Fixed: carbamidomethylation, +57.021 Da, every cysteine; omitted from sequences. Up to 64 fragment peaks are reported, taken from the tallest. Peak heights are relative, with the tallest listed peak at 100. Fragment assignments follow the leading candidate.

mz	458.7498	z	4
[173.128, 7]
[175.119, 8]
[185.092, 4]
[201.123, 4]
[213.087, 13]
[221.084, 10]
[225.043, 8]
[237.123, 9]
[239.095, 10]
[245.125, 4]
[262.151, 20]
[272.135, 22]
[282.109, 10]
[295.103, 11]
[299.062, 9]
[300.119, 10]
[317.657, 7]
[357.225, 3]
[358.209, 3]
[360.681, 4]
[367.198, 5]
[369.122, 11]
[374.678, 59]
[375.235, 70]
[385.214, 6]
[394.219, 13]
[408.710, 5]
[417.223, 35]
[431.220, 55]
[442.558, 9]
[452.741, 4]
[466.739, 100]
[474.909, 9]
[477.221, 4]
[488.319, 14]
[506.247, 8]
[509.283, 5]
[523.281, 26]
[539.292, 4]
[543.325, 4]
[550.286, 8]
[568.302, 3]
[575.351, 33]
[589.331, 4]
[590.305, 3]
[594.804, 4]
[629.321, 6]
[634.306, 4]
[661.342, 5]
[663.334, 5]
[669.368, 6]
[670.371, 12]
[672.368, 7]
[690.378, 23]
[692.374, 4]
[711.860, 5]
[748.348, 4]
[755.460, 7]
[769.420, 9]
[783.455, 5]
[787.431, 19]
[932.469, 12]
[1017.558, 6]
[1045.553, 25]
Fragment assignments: [(173.13, "int. SL-CO"), (175.12, "y1"), (185.09, "int. DP-CO"), (201.12, "int. SL"), (213.09, "int. DP"), (245.13, "y2-NH3"), (262.15, "y2"), (272.14, "b2"), (282.11, "int. PDS-H2O"), (300.12, "int. PDS"), (317.66, "b5++"), (357.23, "y3-H2O"), (358.21, "y3-NH3"), (374.68, "b6++"), (375.24, "y3"), (385.21, "y7-H2O++"), (394.22, "y7++"), (431.22, "b7++"), (466.74, "b8++"), (477.22, "int. PHQN"), (488.32, "y4"), (506.25, "b4"), (523.28, "b9++"), (575.35, "y5"), (590.31, "int. PHQNI"), (629.32, "b11++"), (634.31, "b5"), (661.34, "int. PHQNIA"), (672.37, "y6-H2O"), (690.38, "y6"), (748.35, "b6"), (769.42, "y7-H2O"), (787.43, "y7"), (932.47, "b8"), (1017.56, "a9"), (1045.55, "b9")]
Interpretation: RDPHQNIALPDSLLSR
Confidence: confident
Chemical formula: C78H130N26O25
Precursor error: +0.0 ppm
Explained intensity: 74%
Bond coverage: 13 of 15
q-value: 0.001
Protein: DNA replication licensing factor MCM3 (MCM3, P24279)
Location: 527-542
Observed mass: 1830.970 Da
Order taken from the database: R1-D2, P3-H4

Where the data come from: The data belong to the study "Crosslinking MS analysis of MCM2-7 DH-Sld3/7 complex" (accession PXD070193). The biological material was derived from Saccharomyces cerevisiae. Digestion was done with trypsin. The experiment used Orbitrap Fusion Lumos as its mass spectrometer.